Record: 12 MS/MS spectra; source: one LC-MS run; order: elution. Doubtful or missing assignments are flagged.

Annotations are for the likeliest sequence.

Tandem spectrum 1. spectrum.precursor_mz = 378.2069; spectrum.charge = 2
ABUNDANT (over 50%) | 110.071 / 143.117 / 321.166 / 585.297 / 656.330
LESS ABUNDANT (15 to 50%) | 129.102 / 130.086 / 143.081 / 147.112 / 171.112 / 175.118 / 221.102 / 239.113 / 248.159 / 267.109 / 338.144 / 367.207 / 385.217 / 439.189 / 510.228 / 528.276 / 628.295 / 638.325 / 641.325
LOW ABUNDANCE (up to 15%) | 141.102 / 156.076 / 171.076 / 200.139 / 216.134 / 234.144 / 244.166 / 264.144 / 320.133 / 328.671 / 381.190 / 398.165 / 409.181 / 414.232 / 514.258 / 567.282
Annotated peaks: imm(H) (110.071) | y1-H2O (129.102) | y1-NH3 (130.086) | int(AA) (143.081) | a2 (143.117) | y1 (147.112) | b2 (171.112) | int(HT-H2O) (221.102) | int(HT) (239.113) | y2 (248.159) | int(EH) (267.109) | int(AEH-H2O) (320.133) | y6++ (328.671) | int(AEH) (338.144) | y3-H2O (367.207) | y3 (385.217) | int(AAEH) (409.181) | int(AEHT) (439.189) | y4 (514.258) | y5-H2O (567.282) | y5 (585.297) | y6-H2O (638.325) | y6 (656.330)
Top hit: VAAEHTK
Posterior probability: 98%
Explained intensity: 69%
Backbone bonds with an ion: 6 of 6
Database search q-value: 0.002

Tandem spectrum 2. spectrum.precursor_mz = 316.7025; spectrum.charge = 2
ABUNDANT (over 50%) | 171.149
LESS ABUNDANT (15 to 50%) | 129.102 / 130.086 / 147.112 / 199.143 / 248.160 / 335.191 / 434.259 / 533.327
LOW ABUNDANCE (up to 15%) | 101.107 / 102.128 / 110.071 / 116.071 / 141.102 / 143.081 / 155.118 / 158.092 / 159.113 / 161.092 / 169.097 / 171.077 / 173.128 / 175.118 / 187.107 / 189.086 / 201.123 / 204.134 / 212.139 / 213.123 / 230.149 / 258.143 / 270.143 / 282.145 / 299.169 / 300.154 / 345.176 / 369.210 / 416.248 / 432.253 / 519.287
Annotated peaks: none
Top hit: not identified

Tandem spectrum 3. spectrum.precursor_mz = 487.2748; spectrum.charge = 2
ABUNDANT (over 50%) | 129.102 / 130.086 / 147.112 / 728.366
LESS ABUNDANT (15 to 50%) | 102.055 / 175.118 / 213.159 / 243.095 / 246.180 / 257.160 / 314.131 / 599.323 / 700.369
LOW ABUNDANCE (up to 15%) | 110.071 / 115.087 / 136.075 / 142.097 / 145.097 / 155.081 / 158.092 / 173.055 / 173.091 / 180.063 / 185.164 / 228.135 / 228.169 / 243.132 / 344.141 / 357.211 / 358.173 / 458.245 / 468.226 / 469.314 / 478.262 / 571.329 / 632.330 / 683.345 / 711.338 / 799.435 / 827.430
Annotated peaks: imm(E) (102.055) | y1-H2O (129.102) | y1-NH3 (130.086) | y1 (147.112) | y2-H2O (228.169) | int(LE) (243.132) | y2 (246.180) | y3-H2O (357.211) | b5-H2O (468.226) | a6 (571.329) | b6 (599.323) | a7 (700.369) | b7-NH3 (711.338) | b7 (728.366) | y8-H2O (799.435) | b8 (827.430)
Top hit: RGGQSLEVK
Posterior probability: 75%

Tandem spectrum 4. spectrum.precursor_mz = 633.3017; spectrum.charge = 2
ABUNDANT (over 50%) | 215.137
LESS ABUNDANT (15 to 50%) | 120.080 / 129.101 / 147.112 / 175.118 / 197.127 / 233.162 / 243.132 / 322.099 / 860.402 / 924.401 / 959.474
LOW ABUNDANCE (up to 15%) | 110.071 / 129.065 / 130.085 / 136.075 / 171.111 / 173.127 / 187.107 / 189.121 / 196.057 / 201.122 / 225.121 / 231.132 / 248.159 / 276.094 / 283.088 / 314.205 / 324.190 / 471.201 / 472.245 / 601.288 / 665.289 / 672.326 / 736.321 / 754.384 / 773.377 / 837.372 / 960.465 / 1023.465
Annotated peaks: y1 (175.118) | int(VS) (187.107) | a2 (215.137) | b2-H2O (225.121) | b2 (243.132) | a3 (314.205) | b3-H2O (324.190) | y6 (736.321) | y7 (837.372) | y8 (924.401) | y9 (1023.465)
Top hit: EIVSTSEMVDR
Posterior probability: 90%
Explained intensity: 43%
Backbone bonds with an ion: 5 of 10
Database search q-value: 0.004

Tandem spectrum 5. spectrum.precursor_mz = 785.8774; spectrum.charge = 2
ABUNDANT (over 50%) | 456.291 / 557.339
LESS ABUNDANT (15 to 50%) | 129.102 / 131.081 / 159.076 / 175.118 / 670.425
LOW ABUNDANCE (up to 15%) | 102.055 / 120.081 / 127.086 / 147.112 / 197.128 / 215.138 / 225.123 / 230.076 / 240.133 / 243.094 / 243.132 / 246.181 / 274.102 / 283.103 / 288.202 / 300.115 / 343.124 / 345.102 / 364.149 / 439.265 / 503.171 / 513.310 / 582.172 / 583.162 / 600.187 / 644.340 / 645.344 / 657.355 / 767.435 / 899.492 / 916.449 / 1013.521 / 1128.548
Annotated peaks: none
Top hit: unidentified

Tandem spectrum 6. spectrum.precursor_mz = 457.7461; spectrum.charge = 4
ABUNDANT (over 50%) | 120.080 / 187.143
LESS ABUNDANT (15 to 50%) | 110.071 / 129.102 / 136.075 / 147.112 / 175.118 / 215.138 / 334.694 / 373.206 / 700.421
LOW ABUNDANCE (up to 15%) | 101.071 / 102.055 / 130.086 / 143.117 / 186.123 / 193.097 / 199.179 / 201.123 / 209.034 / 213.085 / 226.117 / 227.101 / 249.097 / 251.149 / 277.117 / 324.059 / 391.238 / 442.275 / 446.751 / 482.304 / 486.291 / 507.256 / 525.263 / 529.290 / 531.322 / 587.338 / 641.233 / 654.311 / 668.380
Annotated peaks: a1 (102.055) | imm(H) (110.071) | imm(F) (120.080) | y1 (175.118) | y5++ (334.694) | y6++ (391.238) | y7-H2O++ (446.751) | b5-H2O (525.263) | y8++ (529.290) | y4 (531.322) | b6-H2O (654.311) | y5 (668.380)
Top hit: EGDKIEVFEIHEVKR
Posterior probability: 90%
Explained intensity: 35%
Backbone bonds with an ion: 5 of 14
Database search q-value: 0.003

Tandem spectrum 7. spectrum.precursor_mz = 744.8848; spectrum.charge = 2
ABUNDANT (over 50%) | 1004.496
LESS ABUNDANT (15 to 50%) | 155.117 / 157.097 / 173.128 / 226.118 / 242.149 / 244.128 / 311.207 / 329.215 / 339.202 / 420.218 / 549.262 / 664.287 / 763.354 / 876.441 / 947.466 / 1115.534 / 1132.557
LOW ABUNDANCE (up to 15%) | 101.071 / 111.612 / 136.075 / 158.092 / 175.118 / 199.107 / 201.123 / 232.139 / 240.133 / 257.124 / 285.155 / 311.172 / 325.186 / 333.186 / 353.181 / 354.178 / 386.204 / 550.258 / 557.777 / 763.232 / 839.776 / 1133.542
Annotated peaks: imm(Q) (101.071) | b2 (157.097) | y1-NH3 (158.092) | int(SI-CO) (173.128) | y1 (175.118) | int(SI) (201.123) | b3-H2O (226.118) | y2 (232.139) | int(IQ) (242.149) | b3 (244.128) | int(QGA) (257.124) | y3 (333.186) | b4-H2O (339.202) | int(GSIQ) (386.204) | y4 (420.218) | y5 (549.262) | y11-H2O++ (557.777) | y6 (664.287) | y7 (763.354) | y8 (876.441) | y9 (947.466) | y10 (1004.496) | y11-NH3 (1115.534) | y11 (1132.557)
Top hit: VGSIQGALVDESTGR
Posterior probability: 95%
Explained intensity: 78%
Backbone bonds with an ion: 13 of 14
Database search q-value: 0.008

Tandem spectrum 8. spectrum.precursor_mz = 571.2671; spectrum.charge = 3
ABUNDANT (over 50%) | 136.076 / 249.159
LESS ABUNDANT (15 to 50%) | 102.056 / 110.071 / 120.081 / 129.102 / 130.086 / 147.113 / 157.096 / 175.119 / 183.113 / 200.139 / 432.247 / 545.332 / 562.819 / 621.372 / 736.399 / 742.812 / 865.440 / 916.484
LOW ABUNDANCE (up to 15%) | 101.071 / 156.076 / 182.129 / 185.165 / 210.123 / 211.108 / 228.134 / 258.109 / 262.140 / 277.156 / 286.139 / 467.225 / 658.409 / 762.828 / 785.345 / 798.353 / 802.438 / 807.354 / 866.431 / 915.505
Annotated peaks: none
Top hit: no peptide assigned

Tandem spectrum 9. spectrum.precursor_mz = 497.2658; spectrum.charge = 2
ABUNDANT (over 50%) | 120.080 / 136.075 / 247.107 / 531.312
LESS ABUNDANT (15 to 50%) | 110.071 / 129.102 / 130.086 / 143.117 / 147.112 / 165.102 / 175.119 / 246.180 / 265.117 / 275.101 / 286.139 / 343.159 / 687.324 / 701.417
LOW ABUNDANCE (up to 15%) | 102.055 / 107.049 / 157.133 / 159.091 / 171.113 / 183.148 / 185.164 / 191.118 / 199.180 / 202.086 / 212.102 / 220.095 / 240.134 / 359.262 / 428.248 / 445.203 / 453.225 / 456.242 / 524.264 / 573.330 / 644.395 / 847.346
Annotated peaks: a1 (102.055) | y1-H2O (129.102) | y1-NH3 (130.086) | imm(Y) (136.075) | int(GL-CO) (143.117) | y1 (147.112) | int(GL) (171.113) | y2 (246.180) | a2 (265.117) | b2-H2O (275.101) | int(LGD) (286.139) | int(GLGD) (343.159) | y3 (359.262) | b4-H2O (445.203) | y5 (531.312) | y6 (644.395) | y7 (701.417)
Top hit: EYGLGDIVK
Posterior probability: 98%
Explained intensity: 56%
Backbone bonds with an ion: 6 of 8
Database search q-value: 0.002

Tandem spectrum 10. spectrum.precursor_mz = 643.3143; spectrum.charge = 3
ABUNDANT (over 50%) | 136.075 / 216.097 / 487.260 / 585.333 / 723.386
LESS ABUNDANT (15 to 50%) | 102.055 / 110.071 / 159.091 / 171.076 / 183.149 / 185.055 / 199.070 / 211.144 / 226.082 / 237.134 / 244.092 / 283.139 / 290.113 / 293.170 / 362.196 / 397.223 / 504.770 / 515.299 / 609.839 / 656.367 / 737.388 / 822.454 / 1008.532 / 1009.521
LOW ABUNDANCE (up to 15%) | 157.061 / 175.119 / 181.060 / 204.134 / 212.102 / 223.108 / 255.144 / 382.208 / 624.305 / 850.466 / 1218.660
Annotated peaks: none
Top hit: unassigned

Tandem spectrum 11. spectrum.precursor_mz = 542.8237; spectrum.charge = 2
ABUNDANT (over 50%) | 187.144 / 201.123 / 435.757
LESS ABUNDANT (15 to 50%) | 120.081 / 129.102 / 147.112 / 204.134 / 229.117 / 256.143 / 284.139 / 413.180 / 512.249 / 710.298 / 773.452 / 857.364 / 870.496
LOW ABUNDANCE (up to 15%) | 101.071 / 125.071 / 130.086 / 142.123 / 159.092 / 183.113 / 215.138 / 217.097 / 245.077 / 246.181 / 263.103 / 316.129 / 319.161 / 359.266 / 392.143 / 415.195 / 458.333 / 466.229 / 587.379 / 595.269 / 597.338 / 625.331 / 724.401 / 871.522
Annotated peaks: none
Top hit: not identified

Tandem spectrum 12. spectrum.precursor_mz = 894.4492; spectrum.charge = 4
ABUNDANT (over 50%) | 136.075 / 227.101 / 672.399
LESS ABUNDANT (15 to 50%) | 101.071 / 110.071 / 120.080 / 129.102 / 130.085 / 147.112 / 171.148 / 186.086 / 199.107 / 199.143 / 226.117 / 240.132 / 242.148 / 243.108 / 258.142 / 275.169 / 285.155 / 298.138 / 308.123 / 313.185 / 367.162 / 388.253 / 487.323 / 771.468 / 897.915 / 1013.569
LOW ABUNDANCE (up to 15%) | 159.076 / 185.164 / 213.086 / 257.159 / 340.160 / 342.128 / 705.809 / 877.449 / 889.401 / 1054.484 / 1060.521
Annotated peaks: imm(Q) (101.071) | imm(H) (110.071) | imm(F) (120.080) | y1-H2O (129.102) | y1-NH3 (130.085) | y1 (147.112) | int(AS) (159.076) | a2 (171.148) | int(QG) (186.086) | int(PE-CO) (199.107) | b2 (199.143) | int(DP) (213.086) | int(PQ) (226.117) | int(PE) (227.101) | int(LQ) (242.148) | int(NQ) (243.108) | y2-H2O (257.159) | y2-NH3 (258.142) | y2 (275.169) | int(QVG) (285.155) | int(PEA) (298.138) | b3 (313.185) | int(NPQ) (340.160) | int(DPE) (342.128) | y3 (388.253) | y4 (487.323) | y6 (672.399) | y7 (771.468) | y17++ (877.449) | y9 (1013.569)
Top hit: VVNPQGETFNADLHEAVGIDPEASANQVGQVLQK
Posterior probability: 90%
Explained intensity: 76%
Backbone bonds with an ion: 10 of 33
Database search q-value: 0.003

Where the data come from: The digestion used trypsin. The measurements used Q Exactive as the mass spectrometer and HCD for fragmentation.